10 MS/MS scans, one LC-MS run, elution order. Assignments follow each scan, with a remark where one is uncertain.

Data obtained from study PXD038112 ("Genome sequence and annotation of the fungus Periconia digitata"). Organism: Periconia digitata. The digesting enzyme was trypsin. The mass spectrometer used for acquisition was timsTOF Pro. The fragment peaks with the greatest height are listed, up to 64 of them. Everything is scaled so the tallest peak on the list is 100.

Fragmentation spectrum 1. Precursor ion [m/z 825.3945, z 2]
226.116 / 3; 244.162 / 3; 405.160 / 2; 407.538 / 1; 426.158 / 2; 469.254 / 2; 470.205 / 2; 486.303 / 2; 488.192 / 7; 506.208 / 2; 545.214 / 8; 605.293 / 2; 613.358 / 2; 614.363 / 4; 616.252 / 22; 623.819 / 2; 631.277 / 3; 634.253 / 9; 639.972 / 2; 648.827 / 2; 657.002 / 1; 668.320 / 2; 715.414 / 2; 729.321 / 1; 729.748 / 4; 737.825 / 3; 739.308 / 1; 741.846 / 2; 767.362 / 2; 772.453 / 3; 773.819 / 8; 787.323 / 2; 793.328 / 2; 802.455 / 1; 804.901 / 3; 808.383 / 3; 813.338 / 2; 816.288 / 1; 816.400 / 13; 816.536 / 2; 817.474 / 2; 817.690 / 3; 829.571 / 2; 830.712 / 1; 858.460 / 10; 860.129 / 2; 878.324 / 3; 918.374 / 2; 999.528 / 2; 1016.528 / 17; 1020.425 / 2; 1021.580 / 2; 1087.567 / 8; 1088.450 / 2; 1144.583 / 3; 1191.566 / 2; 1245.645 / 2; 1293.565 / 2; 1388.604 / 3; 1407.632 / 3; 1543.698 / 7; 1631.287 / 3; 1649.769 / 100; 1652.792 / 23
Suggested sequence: STESTGAGTGSTGAGAIPK
Confidence: fairly confident
PTMs: none; Calculated monoisotopic mass: 1648.7904 Da; Precursor error: -9.7 ppm; Intensity explained: 33%
Ions assigned: y2 244.162, y7 613.358, y10 858.460, y12 1016.528, y13 1087.567, y14 1144.583, y15 1245.645, b4 405.160, b5 506.208, b7 634.253, b16 1293.565, y12-NH3 999.528, b5-H2O 488.192, b6-H2O 545.214, b7-H2O 616.252, b11-H2O 918.374, b17-H2O 1388.604, prec-H2O²⁺ 816.400

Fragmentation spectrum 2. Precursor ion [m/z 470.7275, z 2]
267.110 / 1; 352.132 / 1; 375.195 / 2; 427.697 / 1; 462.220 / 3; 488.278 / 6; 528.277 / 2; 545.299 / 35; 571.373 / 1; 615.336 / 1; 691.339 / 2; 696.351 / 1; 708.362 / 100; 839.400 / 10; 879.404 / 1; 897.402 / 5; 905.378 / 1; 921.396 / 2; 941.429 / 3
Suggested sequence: TMYGLAER
Confidence: confident
PTMs: none; Calculated monoisotopic mass: 939.4484 Da; Precursor error: -8.4 ppm; Intensity explained: 88%
Ions assigned: y3 375.195, y4 488.278, y5 545.299, y6 708.362, y7 839.400, y5-NH3 528.277, y6-NH3 691.339, MYG internal 352.132

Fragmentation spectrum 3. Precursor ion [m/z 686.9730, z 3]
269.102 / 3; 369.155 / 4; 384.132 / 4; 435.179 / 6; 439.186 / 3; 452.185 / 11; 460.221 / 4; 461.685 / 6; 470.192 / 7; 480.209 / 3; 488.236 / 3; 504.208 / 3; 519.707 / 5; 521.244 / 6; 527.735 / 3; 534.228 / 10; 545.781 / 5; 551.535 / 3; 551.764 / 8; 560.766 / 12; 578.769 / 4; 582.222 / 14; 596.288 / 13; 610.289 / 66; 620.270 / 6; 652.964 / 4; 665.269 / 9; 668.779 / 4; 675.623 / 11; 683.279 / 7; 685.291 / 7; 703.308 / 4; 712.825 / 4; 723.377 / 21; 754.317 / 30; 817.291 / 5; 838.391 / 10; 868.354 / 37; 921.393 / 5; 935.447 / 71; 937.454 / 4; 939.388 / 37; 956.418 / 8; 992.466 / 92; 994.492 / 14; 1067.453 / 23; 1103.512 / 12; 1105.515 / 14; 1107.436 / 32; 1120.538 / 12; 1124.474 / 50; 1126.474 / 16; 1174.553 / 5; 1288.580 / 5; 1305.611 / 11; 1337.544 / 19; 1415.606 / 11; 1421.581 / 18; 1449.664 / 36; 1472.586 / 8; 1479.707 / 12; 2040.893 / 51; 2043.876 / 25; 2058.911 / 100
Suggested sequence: MHDPTTANAQGPDIGSQYR
Confidence: confident
PTMs: none; Calculated monoisotopic mass: 2057.9225 Da; Precursor error: -12.3 ppm; Intensity explained: 72%
Ions assigned: y5 610.289, y6 723.377, y7 838.391, y8 935.447, y9 992.466, y10 1120.538, y10²⁺ 560.766, y11²⁺ 596.288, y12 1305.611, b2 269.102, b3 384.132, b5 582.222, b6 683.279, b7 754.317, b8 868.354, b9 939.388, b9²⁺ 470.192, b10 1067.453, b10²⁺ 534.228, b11 1124.474, b13²⁺ 668.779, b14 1449.664, y9-NH3²⁺ 488.236, y10-NH3 1103.512, y10-H2O²⁺ 551.764, y11-NH3 1174.553, y12-NH3 1288.580, b6-H2O 665.269, b9-H2O 921.393, b9-NH3²⁺ 461.685, b11-NH3 1107.436, prec 2058.911

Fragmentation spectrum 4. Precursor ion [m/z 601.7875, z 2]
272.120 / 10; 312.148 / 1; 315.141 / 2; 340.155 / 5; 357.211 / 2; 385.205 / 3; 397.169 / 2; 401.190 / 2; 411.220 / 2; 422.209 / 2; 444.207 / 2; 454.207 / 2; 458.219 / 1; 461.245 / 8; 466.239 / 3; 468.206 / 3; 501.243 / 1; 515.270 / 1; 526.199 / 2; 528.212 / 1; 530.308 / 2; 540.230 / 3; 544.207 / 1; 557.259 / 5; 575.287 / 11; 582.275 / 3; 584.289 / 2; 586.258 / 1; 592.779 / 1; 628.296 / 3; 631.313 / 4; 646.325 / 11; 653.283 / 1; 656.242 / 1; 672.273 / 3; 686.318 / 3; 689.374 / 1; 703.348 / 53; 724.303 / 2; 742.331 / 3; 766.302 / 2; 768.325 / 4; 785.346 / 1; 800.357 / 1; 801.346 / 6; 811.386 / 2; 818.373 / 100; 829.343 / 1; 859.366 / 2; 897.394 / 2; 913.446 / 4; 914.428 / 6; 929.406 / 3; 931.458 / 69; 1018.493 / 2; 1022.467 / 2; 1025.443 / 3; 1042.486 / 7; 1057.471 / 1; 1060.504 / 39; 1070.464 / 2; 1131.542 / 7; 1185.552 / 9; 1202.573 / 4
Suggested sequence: AAELDGANWQK
Confidence: confident
PTMs: none; Calculated monoisotopic mass: 1201.5728 Da; Precursor error: -10.2 ppm; Intensity explained: 80%
Ions assigned: y3 461.245, y4 575.287, y5 646.325, y6 703.348, y7 818.373, y8 931.458, y8²⁺ 466.239, y9 1060.504, y10 1131.542, b3 272.120, b4 385.205, b6 557.259, b7 628.296, b8 742.331, y6-NH3 686.318, y7-H2O 800.357, y7-NH3 801.346, y8-H2O 913.446, y8-NH3 914.428, y9-H2O 1042.486, a4 357.211, prec-H2O²⁺ 592.779, prec 1202.573, WQ internal 315.141

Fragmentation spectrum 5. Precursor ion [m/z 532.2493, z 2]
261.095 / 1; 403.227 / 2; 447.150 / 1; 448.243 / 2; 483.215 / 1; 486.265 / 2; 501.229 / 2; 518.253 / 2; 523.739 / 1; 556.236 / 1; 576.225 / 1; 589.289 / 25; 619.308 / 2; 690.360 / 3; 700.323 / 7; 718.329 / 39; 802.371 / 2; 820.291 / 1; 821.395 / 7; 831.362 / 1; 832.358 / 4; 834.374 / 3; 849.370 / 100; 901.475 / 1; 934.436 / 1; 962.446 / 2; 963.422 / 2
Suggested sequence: TIMEADLDR
Confidence: confident
PTMs: none; Calculated monoisotopic mass: 1062.5016 Da; Precursor error: -16.5 ppm; Intensity explained: 84%
Ions assigned: y3 403.227, y4 518.253, y5 589.289, y6 718.329, y7 849.370, y8 962.446, y4-NH3 501.229, y6-H2O 700.323, y7-H2O 831.362, prec-NH3²⁺ 523.739, MEAD internal 447.150

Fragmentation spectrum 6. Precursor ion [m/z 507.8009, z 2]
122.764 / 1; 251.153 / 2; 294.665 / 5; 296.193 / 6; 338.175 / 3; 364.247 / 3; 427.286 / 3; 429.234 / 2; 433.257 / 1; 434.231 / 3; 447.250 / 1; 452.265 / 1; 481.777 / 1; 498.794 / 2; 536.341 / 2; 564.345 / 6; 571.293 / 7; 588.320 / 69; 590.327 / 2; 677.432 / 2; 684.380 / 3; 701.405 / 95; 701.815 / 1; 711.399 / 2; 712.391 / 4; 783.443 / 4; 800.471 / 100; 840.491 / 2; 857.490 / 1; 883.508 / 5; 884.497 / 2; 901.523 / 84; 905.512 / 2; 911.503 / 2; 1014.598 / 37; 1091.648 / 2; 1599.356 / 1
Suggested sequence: LTVLHLYR
Confidence: confident
PTMs: none; Calculated monoisotopic mass: 1013.6022 Da; Precursor error: -14.7 ppm; Intensity explained: 93%
Ions assigned: y2 338.175, y4 588.320, y4²⁺ 294.665, y5 701.405, y6 800.471, y7 901.523, b4 427.286, b5 564.345, b6 677.432, b7 840.491, y3-NH3 434.231, y4-NH3 571.293, y5-NH3 684.380, y6-NH3 783.443, y7-H2O 883.508, y7-NH3 884.497, b3-H2O 296.193, prec-H2O²⁺ 498.794, prec 1014.598

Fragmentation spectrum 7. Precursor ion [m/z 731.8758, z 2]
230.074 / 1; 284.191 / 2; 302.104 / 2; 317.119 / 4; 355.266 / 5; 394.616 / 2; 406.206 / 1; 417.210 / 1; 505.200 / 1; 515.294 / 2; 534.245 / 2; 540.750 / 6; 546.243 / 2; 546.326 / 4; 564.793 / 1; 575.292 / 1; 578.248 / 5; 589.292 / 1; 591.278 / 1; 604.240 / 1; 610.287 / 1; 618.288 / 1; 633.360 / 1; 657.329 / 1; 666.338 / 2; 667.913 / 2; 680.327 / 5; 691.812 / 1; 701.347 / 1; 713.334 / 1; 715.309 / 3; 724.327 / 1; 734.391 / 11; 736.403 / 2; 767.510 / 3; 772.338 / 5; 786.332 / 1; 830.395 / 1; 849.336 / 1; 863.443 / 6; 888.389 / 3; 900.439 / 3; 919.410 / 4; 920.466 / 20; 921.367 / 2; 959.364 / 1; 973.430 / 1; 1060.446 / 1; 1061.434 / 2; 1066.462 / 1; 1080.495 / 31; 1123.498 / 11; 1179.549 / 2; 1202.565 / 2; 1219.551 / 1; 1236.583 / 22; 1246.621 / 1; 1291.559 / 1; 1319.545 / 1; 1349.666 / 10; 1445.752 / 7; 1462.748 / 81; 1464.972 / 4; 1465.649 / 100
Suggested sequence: LIGVC(cam)GETSLTNAK
Confidence: confident
PTMs: carbamidomethylation on C5; Calculated monoisotopic mass: 1461.7497 Da; Precursor error: -8.7 ppm; Intensity explained: 48%
Ions assigned: y5 546.326, y6 633.360, y7 734.391, y8 863.443, y9 920.466, y10 1080.495, y10²⁺ 540.750, y11 1179.549, y12 1236.583, y13 1349.666, b8 830.395, y12-NH3 1219.551, y12-NH3²⁺ 610.287, y13-H2O²⁺ 666.338, prec 1462.748

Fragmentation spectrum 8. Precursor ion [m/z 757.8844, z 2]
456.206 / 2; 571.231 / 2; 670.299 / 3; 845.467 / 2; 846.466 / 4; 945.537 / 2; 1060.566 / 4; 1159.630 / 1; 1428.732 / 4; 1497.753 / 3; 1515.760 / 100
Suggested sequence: SPGDVDVSGAEAVLAK
Confidence: tentative
Ions assigned: y9 845.467, b5 456.206, b6 571.231, b7 670.299

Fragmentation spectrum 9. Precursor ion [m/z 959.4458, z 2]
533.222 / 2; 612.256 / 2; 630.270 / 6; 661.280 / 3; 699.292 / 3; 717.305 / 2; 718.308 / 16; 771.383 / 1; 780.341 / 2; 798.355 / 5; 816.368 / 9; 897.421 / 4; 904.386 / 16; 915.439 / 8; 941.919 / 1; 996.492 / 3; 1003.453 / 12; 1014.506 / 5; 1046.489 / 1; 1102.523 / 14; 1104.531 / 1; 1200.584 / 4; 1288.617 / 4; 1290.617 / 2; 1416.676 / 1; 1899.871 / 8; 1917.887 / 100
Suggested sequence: GTEVDGASVVVWGGADADGR
Confidence: fairly confident
PTMs: none; Calculated monoisotopic mass: 1916.8864 Da; Precursor error: -4.9 ppm; Intensity explained: 92%
Ions assigned: y7 661.280, y8 718.308, y9 904.386, y10 1003.453, y11 1102.523, y13 1288.617, y15 1416.676, b7 630.270, b8 717.305, b9 816.368, b10 915.439, b11 1014.506, b12 1200.584, b7-H2O 612.256, b8-H2O 699.292, b9-H2O 798.355, b10-H2O 897.421, b11-H2O 996.492, prec 1917.887

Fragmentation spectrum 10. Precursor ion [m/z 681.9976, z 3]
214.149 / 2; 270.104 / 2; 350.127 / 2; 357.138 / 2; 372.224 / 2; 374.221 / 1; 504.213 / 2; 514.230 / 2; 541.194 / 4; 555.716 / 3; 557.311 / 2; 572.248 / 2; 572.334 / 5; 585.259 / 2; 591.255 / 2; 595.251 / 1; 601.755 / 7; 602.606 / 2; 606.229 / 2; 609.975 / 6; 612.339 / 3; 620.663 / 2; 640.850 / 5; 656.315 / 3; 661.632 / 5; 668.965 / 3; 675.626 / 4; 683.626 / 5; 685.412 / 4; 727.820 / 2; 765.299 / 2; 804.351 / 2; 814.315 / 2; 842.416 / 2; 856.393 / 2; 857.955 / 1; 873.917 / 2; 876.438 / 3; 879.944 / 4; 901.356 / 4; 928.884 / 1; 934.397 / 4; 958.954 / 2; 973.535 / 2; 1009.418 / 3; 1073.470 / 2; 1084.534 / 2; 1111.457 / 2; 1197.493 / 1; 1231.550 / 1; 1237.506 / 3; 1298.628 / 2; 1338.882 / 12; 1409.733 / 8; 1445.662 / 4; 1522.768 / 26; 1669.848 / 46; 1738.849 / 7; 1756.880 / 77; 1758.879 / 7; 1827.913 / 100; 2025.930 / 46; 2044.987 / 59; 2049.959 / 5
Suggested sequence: DTASFDQGHIESALSLPQK
Confidence: fairly confident
PTMs: none; Calculated monoisotopic mass: 2042.9909 Da; Precursor error: -9.7 ppm; Intensity explained: 53%
Ions assigned: y3 372.224, y5 572.334, y6 685.412, y14 1522.768, y15 1669.848, y16 1756.880, y17 1827.913, y17³⁺ 609.975, b7 765.299, y16-H2O 1738.849, b3-H2O 270.104, b4-H2O 357.138, b5-H2O 504.213, b14-H2O²⁺ 727.820